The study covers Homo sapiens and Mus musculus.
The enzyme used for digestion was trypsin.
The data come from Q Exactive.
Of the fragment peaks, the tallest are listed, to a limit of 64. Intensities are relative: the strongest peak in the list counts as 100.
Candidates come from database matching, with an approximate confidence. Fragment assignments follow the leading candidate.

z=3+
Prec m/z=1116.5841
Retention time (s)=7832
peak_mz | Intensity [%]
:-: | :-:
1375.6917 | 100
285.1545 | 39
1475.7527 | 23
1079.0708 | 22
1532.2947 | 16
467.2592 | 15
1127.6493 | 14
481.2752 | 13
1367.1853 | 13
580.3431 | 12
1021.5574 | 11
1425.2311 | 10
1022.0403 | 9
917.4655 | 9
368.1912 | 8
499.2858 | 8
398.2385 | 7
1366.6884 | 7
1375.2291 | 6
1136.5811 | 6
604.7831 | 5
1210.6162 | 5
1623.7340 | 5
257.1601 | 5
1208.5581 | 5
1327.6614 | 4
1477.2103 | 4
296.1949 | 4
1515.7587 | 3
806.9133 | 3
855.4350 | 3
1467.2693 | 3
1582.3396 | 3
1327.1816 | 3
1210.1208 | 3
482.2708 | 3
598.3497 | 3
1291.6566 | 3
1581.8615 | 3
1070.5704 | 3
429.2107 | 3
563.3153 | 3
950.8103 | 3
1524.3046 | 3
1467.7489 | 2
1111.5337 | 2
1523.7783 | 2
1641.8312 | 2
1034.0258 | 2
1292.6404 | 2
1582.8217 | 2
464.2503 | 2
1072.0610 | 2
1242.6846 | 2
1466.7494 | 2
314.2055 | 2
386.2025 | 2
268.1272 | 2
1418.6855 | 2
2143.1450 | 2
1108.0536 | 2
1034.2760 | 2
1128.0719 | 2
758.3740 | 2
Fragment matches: 1127.65 [y11+] | 1242.68 [y12+ +D] | 1021.56 [y19++] | 1079.07 [y20++ +D] | 1136.58 [y21++ +N[Deamidated]] | 1210.12 [y22++ +F] | 1291.66 [y23++ +Y] | 1327.18 [y24++ +A] | 1375.69 [y25++ +P] | 1425.23 [y26++ +V] | 1475.75 [y27++ +T] | 1532.29 [y28++ +I] | 285.15 [b3+ +NAV] | 398.24 [b4+ +I] | 499.29 [b5+ +T] | 598.35 [b6+ +V] | 1070.57 [y20-NH3++] | 1128.07 [y21-NH3++] | 1366.69 [y25-H2O++] | 1367.19 [y25-NH3++] | 1466.75 [y27-H2O++] | 1523.78 [y28-NH3++] | 268.13 [b3-NH3+] | 481.28 [b5-H2O+] | 580.34 [b6-H2O+] | 257.16 [a3+] | 296.19 [int(VIT-H2O)] | 314.21 [int(VIT)] | 386.20 [int(GQIS)] | 1210.62 [y22++ 13C]
Peptide: NAVITVPAYFN[Deamidated]DSQRQATKDAGQISGLNVLR
Probability: 0.90
Modified residues: deamidation on N11 | Elemental formula: C145H235N43O48 | Theoretical neutral mass: 3346.7270 Da | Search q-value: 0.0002 | Order not shown by the fragments: N1-V3, S13-K19, A21-R31